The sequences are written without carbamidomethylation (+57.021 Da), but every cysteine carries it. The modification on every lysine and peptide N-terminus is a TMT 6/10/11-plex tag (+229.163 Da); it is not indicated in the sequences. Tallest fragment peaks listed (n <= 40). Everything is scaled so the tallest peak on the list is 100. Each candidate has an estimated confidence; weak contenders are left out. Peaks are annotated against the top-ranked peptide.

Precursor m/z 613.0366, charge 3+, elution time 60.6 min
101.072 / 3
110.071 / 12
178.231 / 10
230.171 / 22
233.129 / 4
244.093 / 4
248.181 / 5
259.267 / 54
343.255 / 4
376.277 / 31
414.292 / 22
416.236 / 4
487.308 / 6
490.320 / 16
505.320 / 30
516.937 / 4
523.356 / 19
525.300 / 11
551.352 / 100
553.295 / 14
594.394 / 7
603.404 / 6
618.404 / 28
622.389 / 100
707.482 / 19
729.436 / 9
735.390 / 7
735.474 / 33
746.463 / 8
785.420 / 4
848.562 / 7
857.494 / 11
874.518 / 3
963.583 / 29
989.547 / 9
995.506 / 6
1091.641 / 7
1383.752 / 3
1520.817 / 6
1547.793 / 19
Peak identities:
376.277,y(1)+ +K
505.320,y(2)+ +E
618.404,y(3)+ +L
746.463,y(4)+ +Q
874.518,y(5)+ +Q
989.547,y(6)+ +D
343.255,b(1)+ +L
414.292,b(2)+ +A
551.352,b(3)+ +H
622.389,b(4)+ +A
735.474,b(5)+ +I
848.562,b(6)+ +L
963.583,b(7)+ +D
1091.641,b(8)+ +Q
487.308,y(2)-H2O+
729.436,y(4)-NH3+
857.494,y(5)-NH3+
523.356,a(3)+
594.394,a(4)+
707.482,a(5)+
244.093,int(DQ)
101.072,imm. Q
110.071,imm. H
230.171,whole tag
Suggested sequence: LAHAILDQQLEK (confidence 99%)
Modifications: only the fixed ones
Calculated monoisotopic mass: 1836.0875 Da
Intensity explained: 75%
Bonds covered: 11 of 11
Measured neutral mass: 1836.088 Da

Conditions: The sample material stems from Bacillus subtilis PY79. Sample conditions: strain: PY79; material: mature spores; extract: high pH reversed-phase peptide fraction; fraction: 5. The peptides result from digestion with trypsin. MS instrument: Orbitrap Fusion.